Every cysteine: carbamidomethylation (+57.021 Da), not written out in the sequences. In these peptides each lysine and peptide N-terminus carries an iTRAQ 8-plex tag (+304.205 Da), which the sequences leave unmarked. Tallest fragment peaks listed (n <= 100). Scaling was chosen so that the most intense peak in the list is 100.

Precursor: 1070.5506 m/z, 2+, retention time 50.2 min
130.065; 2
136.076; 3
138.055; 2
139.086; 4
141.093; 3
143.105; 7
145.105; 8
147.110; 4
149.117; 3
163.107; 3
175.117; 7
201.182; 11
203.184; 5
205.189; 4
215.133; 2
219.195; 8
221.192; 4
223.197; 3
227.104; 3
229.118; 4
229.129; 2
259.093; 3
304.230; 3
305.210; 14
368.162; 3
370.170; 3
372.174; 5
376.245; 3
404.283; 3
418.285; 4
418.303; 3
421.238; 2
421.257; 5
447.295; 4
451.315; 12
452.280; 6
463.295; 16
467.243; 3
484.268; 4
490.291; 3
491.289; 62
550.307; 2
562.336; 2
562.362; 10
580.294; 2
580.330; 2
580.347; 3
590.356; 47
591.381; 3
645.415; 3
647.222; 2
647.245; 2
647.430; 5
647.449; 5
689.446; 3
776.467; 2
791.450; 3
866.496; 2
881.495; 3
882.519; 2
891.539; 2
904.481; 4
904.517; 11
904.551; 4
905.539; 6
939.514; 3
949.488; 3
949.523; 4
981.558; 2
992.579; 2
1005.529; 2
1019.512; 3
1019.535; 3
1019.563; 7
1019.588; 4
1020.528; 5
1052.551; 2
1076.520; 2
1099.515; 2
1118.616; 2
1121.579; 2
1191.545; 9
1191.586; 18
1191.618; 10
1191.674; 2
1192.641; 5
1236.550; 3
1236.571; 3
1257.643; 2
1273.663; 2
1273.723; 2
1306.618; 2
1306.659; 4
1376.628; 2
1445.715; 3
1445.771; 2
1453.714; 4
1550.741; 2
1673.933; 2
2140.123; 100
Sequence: WVPFDGDDIQLEFVR
Confidence in the match: firm
Alternatives: none
PTMs: only the fixed ones
Monoisotopic mass: 2139.0944 Da
Precursor error: -3.6 ppm
Species: Felis catus
Precursor neutral mass: 2139.087 Da
Order not shown by the fragments: G6-D7, Q10-L11, F13-V14
Peak identities: [(491.289, "b1"), (590.356, "b2"), (1191.586, "y10"), (463.295, "a1"), (305.210, "whole tag"), (904.517, "y7"), (562.362, "a2"), (1019.563, "y8"), (175.117, "y1"), (421.257, "y3"), (949.523, "b5"), (1453.714, "y12"), (1236.571, "b8"), (791.450, "y6"), (1306.618, "y11"), (550.307, "y4"), (1550.741, "y13")]

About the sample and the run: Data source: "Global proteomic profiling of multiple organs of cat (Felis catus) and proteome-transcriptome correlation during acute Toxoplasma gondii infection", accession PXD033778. The biological material was derived from Felis catus. Sample details: time: 7 days post-infection. Peptides were generated by digestion with trypsin. Which instrument? TripleTOF 5600.